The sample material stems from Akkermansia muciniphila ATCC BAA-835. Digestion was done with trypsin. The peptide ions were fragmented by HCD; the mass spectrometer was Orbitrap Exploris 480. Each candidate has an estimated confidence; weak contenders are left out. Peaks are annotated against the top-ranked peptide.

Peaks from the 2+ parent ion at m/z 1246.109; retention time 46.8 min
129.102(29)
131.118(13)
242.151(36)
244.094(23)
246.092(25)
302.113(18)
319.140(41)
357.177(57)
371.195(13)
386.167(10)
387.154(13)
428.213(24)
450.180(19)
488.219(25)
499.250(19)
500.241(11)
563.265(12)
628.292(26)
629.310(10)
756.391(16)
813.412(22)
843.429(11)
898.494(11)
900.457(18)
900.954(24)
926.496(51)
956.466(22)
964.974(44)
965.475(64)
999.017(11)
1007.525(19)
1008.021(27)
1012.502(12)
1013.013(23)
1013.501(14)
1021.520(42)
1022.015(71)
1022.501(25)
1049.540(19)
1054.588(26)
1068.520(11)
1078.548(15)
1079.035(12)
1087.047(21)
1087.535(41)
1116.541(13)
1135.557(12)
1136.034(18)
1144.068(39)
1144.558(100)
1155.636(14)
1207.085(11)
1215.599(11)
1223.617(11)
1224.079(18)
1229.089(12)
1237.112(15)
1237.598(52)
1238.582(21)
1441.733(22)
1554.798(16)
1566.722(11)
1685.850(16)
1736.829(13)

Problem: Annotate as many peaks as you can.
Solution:
mz,ion
242.151,b2
244.094,int. QD
246.092,int. MN
302.113,y2-17
319.140,y2
357.177,b3
386.167,int. QDAA
387.154,int. DAAE
428.213,b4
450.180,y3
488.219,int. LMNE
499.250,b5
563.265,y4
628.292,b6
756.391,b7
813.412,b8
843.429,b16^2+
898.494,a9
900.457,b17^2+
900.954,b17^2+ isotope
926.496,b9
956.466,b18-17^2+
964.974,b18^2+
965.475,b18^2+ isotope
1012.502,b19-18^2+
1013.013,b19-17^2+
1021.520,b19^2+
1022.015,b19^2+ isotope
1054.588,b10
1087.047,b20^2+
1135.557,b21-17^2+
1144.068,b21^2+
1155.636,b11
1237.112,prec-18^2+
1237.598,prec-17^2+
1441.733,b14
1554.798,b15
1685.850,b16

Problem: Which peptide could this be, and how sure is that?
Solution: LQDAAEKGLKTGNDLMNELMNW - 0.99

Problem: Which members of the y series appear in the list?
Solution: y2, y3 and y4.